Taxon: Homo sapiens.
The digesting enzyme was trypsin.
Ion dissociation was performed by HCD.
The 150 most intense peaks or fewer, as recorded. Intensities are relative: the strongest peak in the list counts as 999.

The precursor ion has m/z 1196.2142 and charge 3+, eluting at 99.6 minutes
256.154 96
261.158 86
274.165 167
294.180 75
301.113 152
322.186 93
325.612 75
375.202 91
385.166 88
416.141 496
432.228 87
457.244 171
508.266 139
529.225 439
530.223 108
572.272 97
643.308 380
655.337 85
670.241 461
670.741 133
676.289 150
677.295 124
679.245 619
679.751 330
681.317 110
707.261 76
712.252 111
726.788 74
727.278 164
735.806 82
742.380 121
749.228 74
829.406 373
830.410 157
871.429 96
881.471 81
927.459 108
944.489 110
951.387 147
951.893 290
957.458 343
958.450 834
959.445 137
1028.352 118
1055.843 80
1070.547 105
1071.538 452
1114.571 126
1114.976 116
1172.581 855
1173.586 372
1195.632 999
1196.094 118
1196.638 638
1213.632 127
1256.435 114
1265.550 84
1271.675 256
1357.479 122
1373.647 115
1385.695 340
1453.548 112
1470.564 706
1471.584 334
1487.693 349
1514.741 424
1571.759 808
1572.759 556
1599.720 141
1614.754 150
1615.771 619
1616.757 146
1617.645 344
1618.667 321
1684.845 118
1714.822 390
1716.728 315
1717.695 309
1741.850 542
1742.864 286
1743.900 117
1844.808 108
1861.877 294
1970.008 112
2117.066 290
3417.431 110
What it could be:
- HDSEQDNSDNNTIFVQGLGENVTIESVADYFK via the M+1 peak, probability 0.90
PTMs: none | Formula: C153H229N41O59 | Calculated mass: 3584.6179 Da | Source protein: RNA-binding protein FUS (FUS, P35637)
Explained peaks:
| m/z | ion |
|---|---|
| 1172.581 | y10 |
| 958.450 | y8 |
| 1571.759 | y14 |
| 1470.564 | b13 |
| 679.245 | b12 2+ |
| 1572.759 | y14 iso1 |
| 1741.850 | y16 |
| 670.241 | b12-H2O 2+ |
| 1071.538 | y9 |
| 1514.741 | y13 |
| 643.308 | y5 |
| 829.406 | y7 |
| 1173.586 | y10 iso1 |
| 1617.645 | b14 |
| 1385.695 | y12 |
| 679.751 | b12 2+ iso1 |
| 1716.728 | b15 |
| 951.893 | b17 2+ iso1 |
| 1742.864 | y16 iso1 |
| 457.244 | y3 |
| 727.278 | b13-NH3 2+ |
| 830.410 | y7 iso1 |
| 301.113 | internal-GEN |
| 1614.754 | y29-H2O 2+ |
| 951.387 | b17 2+ |
| 670.741 | b12-H2O 2+ iso1 |
| 1213.632 | y22-H2O 2+ |
| 1357.479 | b12 |
| 742.380 | y6 |
| 1028.352 | b9 |
| 1684.845 | y15 |
| 1256.435 | b11 |
| 1453.548 | b13-NH3 |
| 712.252 | b6 |
| 572.272 | y4 |
| 871.429 | y16 2+ |
| 375.202 | internal-FVQ |
| 261.158 | internal-IF |
| 294.180 | y2 |
| 726.788 | b13-H2O 2+ |